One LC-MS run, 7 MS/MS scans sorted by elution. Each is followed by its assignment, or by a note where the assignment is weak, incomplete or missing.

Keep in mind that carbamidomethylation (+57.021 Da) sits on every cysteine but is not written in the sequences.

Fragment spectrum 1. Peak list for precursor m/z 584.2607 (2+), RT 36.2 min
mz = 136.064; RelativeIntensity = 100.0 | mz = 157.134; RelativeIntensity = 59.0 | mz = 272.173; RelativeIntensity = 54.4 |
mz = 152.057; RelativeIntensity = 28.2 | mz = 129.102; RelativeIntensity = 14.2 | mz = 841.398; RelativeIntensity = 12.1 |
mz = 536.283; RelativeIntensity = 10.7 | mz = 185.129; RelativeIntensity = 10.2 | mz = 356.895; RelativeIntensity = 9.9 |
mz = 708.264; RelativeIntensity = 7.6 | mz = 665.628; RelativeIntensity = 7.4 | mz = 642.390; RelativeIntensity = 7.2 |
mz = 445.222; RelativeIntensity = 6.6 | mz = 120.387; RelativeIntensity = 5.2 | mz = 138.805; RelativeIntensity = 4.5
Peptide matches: {"AIGNNSATS[+79.9663]PR": "55%", "none of these": "45%"}
What each peak is: 272.173 [y2], 185.129 [b2], 157.134 [a2]

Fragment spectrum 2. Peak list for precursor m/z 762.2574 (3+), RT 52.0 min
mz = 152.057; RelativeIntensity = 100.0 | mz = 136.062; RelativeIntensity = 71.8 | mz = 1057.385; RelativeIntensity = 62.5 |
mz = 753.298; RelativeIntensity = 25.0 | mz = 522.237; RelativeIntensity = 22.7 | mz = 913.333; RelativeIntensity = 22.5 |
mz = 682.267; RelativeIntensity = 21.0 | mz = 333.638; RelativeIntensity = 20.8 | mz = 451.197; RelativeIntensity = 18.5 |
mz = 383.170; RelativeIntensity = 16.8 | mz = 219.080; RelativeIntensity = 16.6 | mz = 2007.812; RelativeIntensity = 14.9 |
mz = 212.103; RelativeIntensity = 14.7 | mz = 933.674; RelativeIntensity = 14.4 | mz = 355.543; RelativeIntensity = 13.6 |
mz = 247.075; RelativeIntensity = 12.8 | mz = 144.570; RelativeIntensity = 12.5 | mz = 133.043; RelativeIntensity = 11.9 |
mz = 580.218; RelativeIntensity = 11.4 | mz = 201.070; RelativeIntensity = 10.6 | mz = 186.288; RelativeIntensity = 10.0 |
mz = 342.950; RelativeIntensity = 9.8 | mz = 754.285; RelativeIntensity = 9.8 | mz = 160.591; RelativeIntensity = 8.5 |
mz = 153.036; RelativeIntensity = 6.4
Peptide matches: {"MDPNCSCS[+79.9663]PVGSCACAGSCK": "75%", "MDPNCS[+79.9663]CSPVGSCACAGSCK": "15%"}
These differ only in where the modification sits.
What each peak is, taking the likeliest candidate: 451.197 [y4], 522.237 [y5], 682.267 [y6], 753.298 [y7], 913.333 [y8], 1057.385 [y10], 247.075 [b2], 219.080 [a2], 133.043 [imm C(cam)]

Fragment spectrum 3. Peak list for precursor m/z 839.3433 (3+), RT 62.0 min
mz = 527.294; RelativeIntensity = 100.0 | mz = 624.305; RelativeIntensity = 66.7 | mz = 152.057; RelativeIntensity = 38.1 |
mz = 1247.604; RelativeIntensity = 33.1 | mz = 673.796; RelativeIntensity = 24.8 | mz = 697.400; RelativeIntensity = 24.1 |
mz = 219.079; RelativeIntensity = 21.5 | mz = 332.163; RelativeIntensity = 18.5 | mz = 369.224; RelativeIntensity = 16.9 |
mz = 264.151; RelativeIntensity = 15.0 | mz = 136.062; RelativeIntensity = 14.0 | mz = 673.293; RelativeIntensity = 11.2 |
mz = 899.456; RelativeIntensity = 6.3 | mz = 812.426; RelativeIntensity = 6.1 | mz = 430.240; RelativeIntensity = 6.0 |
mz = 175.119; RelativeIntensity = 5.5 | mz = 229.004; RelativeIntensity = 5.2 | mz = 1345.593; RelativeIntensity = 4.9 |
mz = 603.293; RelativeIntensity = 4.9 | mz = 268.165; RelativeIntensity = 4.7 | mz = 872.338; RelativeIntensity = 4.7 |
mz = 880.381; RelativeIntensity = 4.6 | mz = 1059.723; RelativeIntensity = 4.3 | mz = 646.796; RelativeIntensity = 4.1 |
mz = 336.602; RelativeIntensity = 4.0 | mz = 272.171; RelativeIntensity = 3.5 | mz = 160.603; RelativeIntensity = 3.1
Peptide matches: {"KSNCLGTDEDS[+79.9663]QDSSDGIPSAPR": "35%", "KSNCLGTDEDSQDS[+79.9663]SDGIPSAPR": "35%", "KSNCLGT[+79.9663]DEDSQDSSDGIPSAPR": "15%", "none of these": "15%"}
These differ only in where the modification sits.
What each peak is, taking the likeliest candidate: 175.119 [y1], 272.171 [y2], 430.240 [y4], 527.294 [y5], 264.151 [y5 2+], 697.400 [y7], 812.426 [y8], 899.456 [y9], 603.293 [b5], 268.165 [internal GIP]

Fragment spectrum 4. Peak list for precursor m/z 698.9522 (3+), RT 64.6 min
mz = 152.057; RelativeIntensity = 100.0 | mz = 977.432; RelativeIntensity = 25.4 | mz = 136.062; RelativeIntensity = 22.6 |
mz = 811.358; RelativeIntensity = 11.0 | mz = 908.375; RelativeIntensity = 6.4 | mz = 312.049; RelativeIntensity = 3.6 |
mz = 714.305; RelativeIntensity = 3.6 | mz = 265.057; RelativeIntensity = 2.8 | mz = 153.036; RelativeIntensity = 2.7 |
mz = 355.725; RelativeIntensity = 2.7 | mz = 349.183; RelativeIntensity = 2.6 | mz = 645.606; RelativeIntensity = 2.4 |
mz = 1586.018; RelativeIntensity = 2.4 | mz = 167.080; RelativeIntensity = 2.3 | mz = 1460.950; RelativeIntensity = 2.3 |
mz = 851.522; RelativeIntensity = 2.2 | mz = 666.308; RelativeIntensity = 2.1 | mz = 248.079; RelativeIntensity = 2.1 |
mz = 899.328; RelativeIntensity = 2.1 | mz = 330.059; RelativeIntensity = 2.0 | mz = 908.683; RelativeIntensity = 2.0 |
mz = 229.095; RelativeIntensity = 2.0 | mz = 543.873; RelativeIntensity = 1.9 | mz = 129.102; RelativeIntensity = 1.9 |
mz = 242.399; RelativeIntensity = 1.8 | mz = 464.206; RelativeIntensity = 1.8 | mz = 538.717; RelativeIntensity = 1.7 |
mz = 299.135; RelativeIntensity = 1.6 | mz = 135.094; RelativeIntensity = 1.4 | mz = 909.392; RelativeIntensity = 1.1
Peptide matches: {"GGTTSWGTSGQPS[+79.9663]PSYDSSR": "85%", "none of these": "15%"}
Matched intensity: 21%; Stretches of unproven order: G1-S13, S15-Y16, S18-R20
What each peak is: 349.183 [y3], 464.206 [y4], 714.305 [y6], 811.358 [y7], 977.432 [y9-H3PO4], 299.135 [b4-H2O]

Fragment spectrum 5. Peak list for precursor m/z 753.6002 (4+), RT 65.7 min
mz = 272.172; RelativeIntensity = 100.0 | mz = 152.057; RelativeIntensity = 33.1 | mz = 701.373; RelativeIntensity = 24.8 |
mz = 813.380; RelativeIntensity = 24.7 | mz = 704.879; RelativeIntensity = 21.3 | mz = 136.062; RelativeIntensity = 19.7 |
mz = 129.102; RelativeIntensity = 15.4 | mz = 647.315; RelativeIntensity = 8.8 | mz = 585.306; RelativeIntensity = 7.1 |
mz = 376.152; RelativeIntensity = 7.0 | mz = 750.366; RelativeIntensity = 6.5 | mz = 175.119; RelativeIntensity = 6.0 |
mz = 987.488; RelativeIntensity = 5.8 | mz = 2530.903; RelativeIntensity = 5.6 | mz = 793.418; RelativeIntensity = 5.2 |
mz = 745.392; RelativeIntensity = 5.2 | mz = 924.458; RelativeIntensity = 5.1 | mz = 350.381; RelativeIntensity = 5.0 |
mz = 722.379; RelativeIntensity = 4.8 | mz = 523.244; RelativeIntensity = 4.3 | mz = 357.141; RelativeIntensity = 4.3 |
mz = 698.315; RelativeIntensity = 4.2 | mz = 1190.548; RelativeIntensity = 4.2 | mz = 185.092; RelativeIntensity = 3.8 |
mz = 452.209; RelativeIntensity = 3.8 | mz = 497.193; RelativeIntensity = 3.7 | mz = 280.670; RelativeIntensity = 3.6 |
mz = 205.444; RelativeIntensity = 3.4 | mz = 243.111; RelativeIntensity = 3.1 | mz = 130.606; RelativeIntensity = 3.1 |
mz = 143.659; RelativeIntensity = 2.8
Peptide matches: {"AAKPGPAEAPSPTAS[+79.9663]PSGDASPPATAPYDPR": "20%", "AAKPGPAEAPS[+79.9663]PTASPSGDASPPATAPYDPR": "20%", "AAKPGPAEAPSPTASPSGDAS[+79.9663]PPATAPYDPR": "15%", "none of these": "45%"}
These differ only in where the modification sits.
What each peak is, taking the likeliest candidate: 175.119 [y1], 272.172 [y2], 647.315 [y5], 987.488 [y9], 722.379 [b8], 793.418 [b9], 698.315 [b15-H2O 2+], 357.141 [internal PSGD], 376.152 [internal PYD]

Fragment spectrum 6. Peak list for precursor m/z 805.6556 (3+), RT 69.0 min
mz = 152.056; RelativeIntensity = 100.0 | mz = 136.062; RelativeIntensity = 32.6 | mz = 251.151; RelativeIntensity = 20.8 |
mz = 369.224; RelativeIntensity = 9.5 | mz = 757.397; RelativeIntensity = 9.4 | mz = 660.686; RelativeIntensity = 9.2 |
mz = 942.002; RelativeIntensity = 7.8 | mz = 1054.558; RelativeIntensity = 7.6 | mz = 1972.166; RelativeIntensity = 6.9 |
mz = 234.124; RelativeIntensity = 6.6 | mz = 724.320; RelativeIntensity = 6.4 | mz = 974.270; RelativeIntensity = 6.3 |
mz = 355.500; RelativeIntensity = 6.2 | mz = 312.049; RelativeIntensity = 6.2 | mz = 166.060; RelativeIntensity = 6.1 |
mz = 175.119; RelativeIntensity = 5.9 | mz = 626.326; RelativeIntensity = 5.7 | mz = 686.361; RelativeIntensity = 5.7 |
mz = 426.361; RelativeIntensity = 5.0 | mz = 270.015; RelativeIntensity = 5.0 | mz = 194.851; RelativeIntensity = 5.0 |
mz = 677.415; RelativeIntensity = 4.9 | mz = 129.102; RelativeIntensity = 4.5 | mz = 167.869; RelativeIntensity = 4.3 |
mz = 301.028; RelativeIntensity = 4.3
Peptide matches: {"LHDFLAHSSEES[+79.9663]EETSS[+79.9663]PPR": "10%", "LHDFLAHSSEESEETS[+79.9663]S[+79.9663]PPR": "10%", "LHDFLAHSS[+79.9663]EESEETSS[+79.9663]PPR": "10%", "LHDFLAHS[+79.9663]SEESEETSS[+79.9663]PPR": "10%", "none of these": "60%"}
These differ only in where the modification sits.
What each peak is, taking the likeliest candidate: 175.119 [y1], 369.224 [y3], 251.151 [b2], 626.326 [b5]

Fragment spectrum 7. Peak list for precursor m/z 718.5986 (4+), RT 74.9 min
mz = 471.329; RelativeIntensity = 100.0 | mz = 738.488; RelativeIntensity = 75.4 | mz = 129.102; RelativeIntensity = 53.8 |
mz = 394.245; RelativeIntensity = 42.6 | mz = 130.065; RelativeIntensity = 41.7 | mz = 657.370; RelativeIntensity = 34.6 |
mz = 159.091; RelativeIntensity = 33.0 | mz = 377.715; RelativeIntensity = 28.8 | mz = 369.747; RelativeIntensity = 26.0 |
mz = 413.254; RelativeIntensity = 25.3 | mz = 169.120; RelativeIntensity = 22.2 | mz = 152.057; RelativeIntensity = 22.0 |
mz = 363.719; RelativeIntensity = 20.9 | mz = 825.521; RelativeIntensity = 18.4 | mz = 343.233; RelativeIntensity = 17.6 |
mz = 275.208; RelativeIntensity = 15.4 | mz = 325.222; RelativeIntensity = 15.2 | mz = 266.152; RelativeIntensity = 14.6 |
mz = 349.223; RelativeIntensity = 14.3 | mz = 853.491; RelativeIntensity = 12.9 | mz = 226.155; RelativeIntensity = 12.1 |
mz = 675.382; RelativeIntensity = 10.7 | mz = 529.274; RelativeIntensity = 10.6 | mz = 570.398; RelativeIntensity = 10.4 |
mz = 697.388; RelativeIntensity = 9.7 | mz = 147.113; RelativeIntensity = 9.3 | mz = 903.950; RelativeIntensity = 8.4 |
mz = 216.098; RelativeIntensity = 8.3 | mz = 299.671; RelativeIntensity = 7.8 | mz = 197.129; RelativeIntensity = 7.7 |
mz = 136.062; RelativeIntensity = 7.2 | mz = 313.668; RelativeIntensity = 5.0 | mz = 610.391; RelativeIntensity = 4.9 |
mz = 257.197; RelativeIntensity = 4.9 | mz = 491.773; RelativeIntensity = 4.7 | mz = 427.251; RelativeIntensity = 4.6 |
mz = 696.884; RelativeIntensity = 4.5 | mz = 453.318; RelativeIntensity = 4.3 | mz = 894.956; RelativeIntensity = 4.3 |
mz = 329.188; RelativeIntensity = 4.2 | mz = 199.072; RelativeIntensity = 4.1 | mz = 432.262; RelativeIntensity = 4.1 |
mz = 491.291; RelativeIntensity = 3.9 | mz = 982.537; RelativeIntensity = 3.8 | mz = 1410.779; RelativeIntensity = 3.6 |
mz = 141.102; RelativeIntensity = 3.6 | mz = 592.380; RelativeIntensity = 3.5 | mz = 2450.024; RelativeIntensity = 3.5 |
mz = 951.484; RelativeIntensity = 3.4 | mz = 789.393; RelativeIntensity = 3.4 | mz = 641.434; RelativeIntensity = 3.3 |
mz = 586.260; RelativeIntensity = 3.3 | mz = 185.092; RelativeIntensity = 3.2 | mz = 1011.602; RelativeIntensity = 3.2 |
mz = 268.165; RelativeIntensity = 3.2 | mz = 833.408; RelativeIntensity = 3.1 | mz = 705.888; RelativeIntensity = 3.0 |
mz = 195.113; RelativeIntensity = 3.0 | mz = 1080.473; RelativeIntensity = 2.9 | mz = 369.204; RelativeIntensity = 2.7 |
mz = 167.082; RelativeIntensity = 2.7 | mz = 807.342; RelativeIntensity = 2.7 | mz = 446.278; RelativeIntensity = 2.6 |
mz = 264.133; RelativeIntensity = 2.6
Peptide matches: {"KPPAPPS[+79.9663]PVQSQS[+79.9663]PSTNWSPAVPVKK": "60%", "KPPAPPS[+79.9663]PVQSQSPS[+79.9663]TNWSPAVPVKK": "20%", "KPPAPPS[+79.9663]PVQSQSPST[+79.9663]NWSPAVPVKK": "10%"}
These differ only in where the modification sits.
What each peak is, taking the likeliest candidate: 147.113 [y1], 275.208 [y2], 471.329 [y4], 570.398 [y5], 641.434 [y6], 738.488 [y7], 369.747 [y7 2+], 825.521 [y8], 1011.602 [y9], 657.370 [y12 2+], 1410.779 [y13], 705.888 [y13 2+], 789.393 [y14 2+], 226.155 [b2], 394.245 [b4], 129.102 [y1-H2O], 257.197 [y2-H2O], 453.318 [y4-H2O], 696.884 [y13-H2O 2+], 329.188 [b7-H3PO4 2+], 377.715 [b8-H3PO4 2+], 853.491 [b9-H3PO4], 427.251 [b9-H3PO4 2+], 167.082 [internal PS-H2O], 185.092 [internal PS], 195.113 [internal PP], 197.129 [internal PV], 216.098 [internal QS], 266.152 [internal PPA], 268.165 [internal PAV], 325.222 [internal PVK], 586.260 [internal PSTNW], 592.380 [internal PAVPVK], 159.091 [imm W]

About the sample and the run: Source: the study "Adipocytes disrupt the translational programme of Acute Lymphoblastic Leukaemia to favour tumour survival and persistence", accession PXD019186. Organism: Homo sapiens. Conditions of this sample: strain: Nalm-6; material: leukaemia cells isolated from co-culture; health: acute lymphoblastic leukaemia; medium: RPMI 1640 with 10% FBS; extract: phosphopeptides (TiO2 enrichment). Proteolytic enzyme: trypsin. The data come from Q Exactive.